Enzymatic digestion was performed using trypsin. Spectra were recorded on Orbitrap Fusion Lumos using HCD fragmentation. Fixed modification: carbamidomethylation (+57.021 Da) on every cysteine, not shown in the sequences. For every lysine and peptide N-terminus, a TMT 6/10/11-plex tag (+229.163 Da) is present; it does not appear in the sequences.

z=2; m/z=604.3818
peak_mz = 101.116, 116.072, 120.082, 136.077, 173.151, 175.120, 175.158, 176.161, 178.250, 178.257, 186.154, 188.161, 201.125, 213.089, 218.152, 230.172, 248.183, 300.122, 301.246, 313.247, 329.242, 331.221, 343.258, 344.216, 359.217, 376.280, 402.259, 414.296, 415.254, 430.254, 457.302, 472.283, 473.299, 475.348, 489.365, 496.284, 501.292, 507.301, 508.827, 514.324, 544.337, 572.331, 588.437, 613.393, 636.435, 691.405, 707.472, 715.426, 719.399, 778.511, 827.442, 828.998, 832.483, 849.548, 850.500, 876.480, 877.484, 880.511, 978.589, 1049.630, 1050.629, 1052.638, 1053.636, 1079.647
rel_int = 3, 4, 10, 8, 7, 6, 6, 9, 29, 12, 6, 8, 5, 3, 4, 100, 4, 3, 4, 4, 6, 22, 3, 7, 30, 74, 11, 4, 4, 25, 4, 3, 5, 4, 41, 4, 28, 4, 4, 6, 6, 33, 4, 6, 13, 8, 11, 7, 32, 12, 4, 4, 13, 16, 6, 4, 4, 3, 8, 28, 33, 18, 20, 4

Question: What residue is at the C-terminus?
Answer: That is lysine (K).

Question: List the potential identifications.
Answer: EAAAFLK
Match probability: 99%

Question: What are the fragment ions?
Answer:
120.082	imm F
230.172	intact tag
331.221	a1
359.217	b1
376.280	y1
402.259	a2
430.254	b2
473.299	a3
489.365	y2
501.292	b3
544.337	a4
572.331	b4
636.435	y3
691.405	a5
707.472	y4
719.399	b5
778.511	y5
832.483	b6
849.548	y6

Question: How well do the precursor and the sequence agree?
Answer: We calculate m/z 604.3762, so the error is +9.3 ppm.

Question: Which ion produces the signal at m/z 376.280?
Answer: m/z: 376.280 | Ion: y1 | Description: the last residue (K), charge 1+

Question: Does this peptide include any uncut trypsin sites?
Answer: There are none.